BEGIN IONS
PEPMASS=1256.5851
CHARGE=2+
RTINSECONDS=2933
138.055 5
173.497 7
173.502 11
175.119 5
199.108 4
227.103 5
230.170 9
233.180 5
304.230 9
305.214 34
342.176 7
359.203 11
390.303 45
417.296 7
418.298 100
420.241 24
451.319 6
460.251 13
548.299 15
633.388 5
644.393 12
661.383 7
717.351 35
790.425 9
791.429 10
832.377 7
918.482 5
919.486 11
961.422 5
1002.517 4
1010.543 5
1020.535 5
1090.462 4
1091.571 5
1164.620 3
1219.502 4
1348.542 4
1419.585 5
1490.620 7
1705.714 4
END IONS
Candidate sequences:
  [+304.2071]-LPEYSQAAEEEEDQETPSR	0.99
Mods: a TMTpro tag on the N-terminus
Calculated monoisotopic mass: 2511.1574 Da
Precursor error: -0.7 ppm
Intensity explained: 65%
Taxon: Rattus norvegicus
Residues the ladder does not order: P2-E3, S5-Q6, Q14-E15, P17-S18
Peak assignments:
175.119  y1
359.203  y3
460.251  y4
717.351  y6
832.377  y7
961.422  y8
1090.462  y9
1219.502  y10
1348.542  y11
1419.585  y12
1490.620  y13
1705.714  y15
418.298  b1
644.393  b3
1164.620  b8
342.176  y3-17
390.303  a1
199.108  int(TP)
227.103  int(PE)
305.214  tag ion

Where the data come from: Sampled organism(s): Rattus norvegicus. The peptides result from digestion with trypsin. How were the spectra acquired? On Orbitrap Fusion, using HCD.